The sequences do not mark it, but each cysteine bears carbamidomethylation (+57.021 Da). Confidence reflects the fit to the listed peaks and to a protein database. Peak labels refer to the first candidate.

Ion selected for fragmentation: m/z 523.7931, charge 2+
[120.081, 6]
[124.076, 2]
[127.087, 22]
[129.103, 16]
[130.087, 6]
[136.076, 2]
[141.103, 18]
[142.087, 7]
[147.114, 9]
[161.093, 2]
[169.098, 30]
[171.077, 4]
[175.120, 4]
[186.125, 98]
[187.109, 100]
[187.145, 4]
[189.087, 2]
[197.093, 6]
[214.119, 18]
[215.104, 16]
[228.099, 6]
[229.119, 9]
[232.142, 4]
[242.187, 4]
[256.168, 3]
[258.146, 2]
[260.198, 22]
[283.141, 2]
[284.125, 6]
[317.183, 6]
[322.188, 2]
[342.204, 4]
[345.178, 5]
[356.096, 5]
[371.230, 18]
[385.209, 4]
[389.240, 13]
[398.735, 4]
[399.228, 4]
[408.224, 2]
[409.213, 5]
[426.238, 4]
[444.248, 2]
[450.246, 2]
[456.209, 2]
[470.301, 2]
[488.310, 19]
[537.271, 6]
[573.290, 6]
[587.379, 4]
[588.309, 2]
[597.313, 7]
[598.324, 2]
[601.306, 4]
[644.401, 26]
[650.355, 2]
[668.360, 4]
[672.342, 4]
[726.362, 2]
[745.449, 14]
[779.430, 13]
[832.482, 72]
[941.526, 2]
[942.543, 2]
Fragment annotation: 129.10: y1-H2O; 130.09: y1-NH3; 147.11: y1; 161.09: ST-CO internal; 171.08: ST-H2O internal; 187.11: a2; 189.09: ST internal; 197.09: b2-H2O; 215.10: b2; 229.12: VE internal; 242.19: y2-H2O; 256.17: GVV internal; 258.15: TGV internal; 260.20: y2; 284.13: b3-H2O; 342.20: VEL internal; 345.18: VSTG internal; 371.23: y3-H2O; 385.21: GVVE internal; 389.24: y3; 470.30: y4-H2O; 488.31: y4; 587.38: y5; 644.40: y6; 745.45: y7; 832.48: y8
First choice: N[Deamidated]VSTGVVELK
How sure: very high, 98%
Calculated monoisotopic mass: 1045.5655 Da
Error: +5.8 ppm
Share of listed intensity explained: 55%
Protein: Synaptotagmin-12 (SYT12, Q8IV01)
Residues: 248-257
Organism: Homo sapiens
Observed mass: 1045.572 Da
Residues whose order the peaks leave open: N1-V2

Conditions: Species sampled: Homo sapiens. Digest: trypsin. The experiment used HCD for fragmentation.